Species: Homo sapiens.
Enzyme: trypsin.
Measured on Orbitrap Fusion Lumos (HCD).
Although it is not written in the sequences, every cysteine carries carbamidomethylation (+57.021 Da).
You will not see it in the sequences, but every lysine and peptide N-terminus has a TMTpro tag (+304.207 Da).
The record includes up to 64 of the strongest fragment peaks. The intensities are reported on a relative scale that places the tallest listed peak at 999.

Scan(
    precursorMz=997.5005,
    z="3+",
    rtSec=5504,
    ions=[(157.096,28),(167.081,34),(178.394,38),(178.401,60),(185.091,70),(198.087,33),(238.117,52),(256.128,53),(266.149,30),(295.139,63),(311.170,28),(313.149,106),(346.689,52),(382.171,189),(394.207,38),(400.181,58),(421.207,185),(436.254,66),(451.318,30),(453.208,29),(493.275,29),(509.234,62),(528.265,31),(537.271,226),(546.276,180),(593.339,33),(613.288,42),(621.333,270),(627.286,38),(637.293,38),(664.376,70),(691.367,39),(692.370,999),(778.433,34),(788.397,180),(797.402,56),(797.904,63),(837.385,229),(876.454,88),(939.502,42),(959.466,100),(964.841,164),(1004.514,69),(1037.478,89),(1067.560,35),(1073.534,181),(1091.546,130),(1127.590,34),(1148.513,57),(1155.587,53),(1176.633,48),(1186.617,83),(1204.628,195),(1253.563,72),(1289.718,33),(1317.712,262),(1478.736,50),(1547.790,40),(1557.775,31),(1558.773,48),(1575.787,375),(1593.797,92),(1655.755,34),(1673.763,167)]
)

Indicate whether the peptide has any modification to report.
Yes, list phosphorylation on S19.

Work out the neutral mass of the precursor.
2989.480 Da, calculated as (m/z − 1.00728) × 3.

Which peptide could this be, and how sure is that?
1) MGQAPSQSLLPPAQDQPRS(+79.97)PVPSAF (0.99)

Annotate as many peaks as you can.
157.096 int. PS-CO, 167.081 int. PS-H2O, 185.091 int. PS, 238.117 int. APS-H2O, 256.128 int. APS, 266.149 int. PPA, 295.139 int. PSQ-H2O, 313.149 int. PSQ, 394.207 int. PPAQ, 400.181 int. PSQS, 421.207 y4, 436.254 b1, 493.275 b2, 509.234 int. PPAQD, 593.339 a3, 621.333 b3, 637.293 int. PPAQDQ, 664.376 a4, 692.370 b4, 788.397 y15-H3PO4^2, 837.385 y15^2, 876.454 b6, 939.502 y9-H3PO4, 964.841 precursor-H3PO4^3, 1004.514 b7, 1037.478 y9, 1067.560 y10-H3PO4, 1073.534 b8-H2O, 1091.546 b8, 1148.513 y10-NH3, 1176.633 a9, 1186.617 b9-H2O, 1204.628 b9, 1289.718 a10, 1317.712 b10, 1478.736 y14-H3PO4, 1575.787 y15-H3PO4, 1655.755 y15-H2O, 1673.763 y15

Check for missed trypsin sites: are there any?
Cleavage did not occur after R18; the total is 1.

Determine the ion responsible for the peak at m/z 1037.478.
m/z 1037.478, ion y9, the last 9 residues (PRSPVPSAF), charge 1+.